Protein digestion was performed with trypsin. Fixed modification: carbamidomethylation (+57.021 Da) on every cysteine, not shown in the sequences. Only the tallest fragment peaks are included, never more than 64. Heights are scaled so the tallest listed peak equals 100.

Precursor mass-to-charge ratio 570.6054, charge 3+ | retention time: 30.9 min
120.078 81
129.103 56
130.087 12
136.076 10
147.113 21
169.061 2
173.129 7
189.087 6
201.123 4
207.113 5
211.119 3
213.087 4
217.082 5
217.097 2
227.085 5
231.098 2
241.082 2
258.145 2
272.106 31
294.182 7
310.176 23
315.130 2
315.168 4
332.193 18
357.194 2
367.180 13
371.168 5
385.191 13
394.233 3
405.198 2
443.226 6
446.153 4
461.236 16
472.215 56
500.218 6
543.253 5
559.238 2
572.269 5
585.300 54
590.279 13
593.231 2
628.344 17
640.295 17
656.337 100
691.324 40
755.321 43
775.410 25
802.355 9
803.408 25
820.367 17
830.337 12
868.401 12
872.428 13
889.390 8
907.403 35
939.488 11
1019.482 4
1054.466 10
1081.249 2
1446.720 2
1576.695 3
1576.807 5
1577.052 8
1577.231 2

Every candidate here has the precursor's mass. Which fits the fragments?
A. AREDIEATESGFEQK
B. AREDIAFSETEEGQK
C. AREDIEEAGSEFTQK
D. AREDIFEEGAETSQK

Answer: B
b and y ions matched in the spectrum: 4 for A, 13 for B, 4 for C and 4 for D.

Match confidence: 0.99
Peaks accounted for:
mz,ion
129.103,y1-18
130.087,y1-17
147.113,y1
189.087,SE-28 internal
211.119,b2-17
213.087,ET-18 internal
217.082,SE internal
231.098,ET internal
258.145,y2-17
315.130,EGQ internal
315.168,y3-17
332.193,y3
443.226,y4-18
461.236,y4
472.215,b4
572.269,y5-18
585.300,b5
590.279,y5
628.344,a6
656.337,b6
691.324,y6
775.410,a7
802.355,y7-18
803.408,b7
820.367,y7
872.428,b8-18
889.390,y8-18
907.403,y8
1019.482,b9
1054.466,y9